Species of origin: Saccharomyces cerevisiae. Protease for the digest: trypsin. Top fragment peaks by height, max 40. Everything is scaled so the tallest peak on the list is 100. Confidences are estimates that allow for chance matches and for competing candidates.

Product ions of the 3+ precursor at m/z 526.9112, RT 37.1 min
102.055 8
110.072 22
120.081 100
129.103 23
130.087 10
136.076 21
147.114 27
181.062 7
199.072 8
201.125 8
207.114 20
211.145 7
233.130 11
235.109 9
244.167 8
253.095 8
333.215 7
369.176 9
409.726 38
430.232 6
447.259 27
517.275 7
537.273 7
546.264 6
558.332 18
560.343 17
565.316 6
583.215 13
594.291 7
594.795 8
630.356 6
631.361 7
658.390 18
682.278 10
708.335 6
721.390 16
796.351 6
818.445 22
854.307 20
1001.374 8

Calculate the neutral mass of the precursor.
It is 1577.712 Da, since (m/z − 1.00728) × 3 gives that value.

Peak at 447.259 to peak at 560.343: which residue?
The interval measures 113.084 and matches leucine or isoleucine (L/I), residue mass 113.084.

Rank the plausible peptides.
EDFNHDNFINSVK - 99%

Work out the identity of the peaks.
a1 = 102.055 | imm H = 110.072 | imm F = 120.081 | y1-H2O = 129.103 | y1-NH3 = 130.087 | y1 = 147.114 | int. HD = 253.095 | y3 = 333.215 | y4-NH3 = 430.232 | y4 = 447.259 | y9++ = 537.273 | y5 = 560.343 | y10++ = 594.291 | y10++ iso1 = 594.795 | b7-H2O = 854.307 | b8-H2O = 1001.374

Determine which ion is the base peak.
Ion: imm F. m/z: 120.081. Corresponds to the immonium ion of phenylalanine.

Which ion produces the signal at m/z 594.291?
That's y10++ at m/z 594.291, in other words the last 10 residues (NHDNFINSVK), charge 2+.

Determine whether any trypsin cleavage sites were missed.
No site was missed.